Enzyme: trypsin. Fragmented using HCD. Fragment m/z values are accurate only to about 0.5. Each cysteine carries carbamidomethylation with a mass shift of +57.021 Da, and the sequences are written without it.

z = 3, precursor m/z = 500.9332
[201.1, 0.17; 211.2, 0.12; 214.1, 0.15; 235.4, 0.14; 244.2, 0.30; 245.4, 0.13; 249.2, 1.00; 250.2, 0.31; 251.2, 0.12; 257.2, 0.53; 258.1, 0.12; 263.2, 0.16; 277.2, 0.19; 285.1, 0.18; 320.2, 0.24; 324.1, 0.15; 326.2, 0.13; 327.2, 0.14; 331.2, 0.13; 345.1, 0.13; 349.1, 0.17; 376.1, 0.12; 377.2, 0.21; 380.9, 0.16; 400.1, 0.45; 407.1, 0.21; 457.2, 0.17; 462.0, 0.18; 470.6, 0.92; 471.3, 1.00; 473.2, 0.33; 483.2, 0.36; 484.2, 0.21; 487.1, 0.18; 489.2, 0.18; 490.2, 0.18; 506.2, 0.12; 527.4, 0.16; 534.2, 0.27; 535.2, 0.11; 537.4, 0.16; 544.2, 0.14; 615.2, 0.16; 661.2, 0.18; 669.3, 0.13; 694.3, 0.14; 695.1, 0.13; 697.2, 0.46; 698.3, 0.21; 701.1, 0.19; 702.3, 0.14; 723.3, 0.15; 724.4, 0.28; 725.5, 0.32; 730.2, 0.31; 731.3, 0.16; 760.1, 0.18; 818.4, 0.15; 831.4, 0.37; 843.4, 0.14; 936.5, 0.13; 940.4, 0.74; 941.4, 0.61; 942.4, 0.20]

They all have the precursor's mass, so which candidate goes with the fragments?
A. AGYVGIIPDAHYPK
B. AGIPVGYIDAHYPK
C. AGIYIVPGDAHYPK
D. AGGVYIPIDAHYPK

(D)

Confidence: 99%
Peak annotations:
y2	244.2
b4	285.1
y3	407.1
y8^2+	470.6
y9^2+	527.4
y4	544.2
y5	615.2
y6	730.2
y6 13C	731.3
y7	843.4
y8	940.4